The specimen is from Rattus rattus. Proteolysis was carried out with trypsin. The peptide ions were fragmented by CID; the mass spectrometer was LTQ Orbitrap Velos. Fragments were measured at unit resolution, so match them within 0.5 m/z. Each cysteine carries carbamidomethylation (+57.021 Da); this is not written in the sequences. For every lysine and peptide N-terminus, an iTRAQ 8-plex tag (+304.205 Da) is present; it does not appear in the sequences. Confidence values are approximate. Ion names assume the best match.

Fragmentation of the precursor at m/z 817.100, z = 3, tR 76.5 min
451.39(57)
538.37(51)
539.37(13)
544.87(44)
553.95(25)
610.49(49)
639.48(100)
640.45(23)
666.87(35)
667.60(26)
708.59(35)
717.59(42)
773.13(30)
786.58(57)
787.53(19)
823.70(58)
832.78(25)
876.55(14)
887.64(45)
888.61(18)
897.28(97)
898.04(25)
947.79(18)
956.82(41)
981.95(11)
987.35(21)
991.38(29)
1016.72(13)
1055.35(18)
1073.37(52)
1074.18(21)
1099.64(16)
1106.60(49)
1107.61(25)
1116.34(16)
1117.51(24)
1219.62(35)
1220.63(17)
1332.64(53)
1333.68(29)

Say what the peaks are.
451.39,y(1) +K
538.37,y(2) +S
639.48,y(3) +T
786.58,y(4) +F
1016.72,y(6) +ET
876.55,b(6)
1106.60,b(8) +TE
553.95,b(8)++
1219.62,b(9) +L
610.49,b(9)++
1332.64,b(10) +I
666.87,b(10)++
717.59,b(11)++ +T
832.78,b(13)++ +ET
956.82,b(15)++ +FT
1099.64,y(7)-H2O
544.87,b(8)-H2O++
708.59,b(11)-H2O++
773.13,b(12)-H2O++
897.28,b(14)-H2O++
947.79,b(15)-H2O++
887.64,y(5) or y(13)++
539.37,y(2) isotope
640.45,y(3) isotope
1107.61,b(8) isotope
1220.63,b(9) isotope
1333.68,b(10) isotope

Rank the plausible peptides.
NAEGEATELITETFTSK [very high, 99%]

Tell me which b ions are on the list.
b6, b8, b9, b10, b11, b13 and b15.

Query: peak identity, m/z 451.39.
m/z: 451.39 | Ion: y(1) | Description: the last residue (K), charge 1+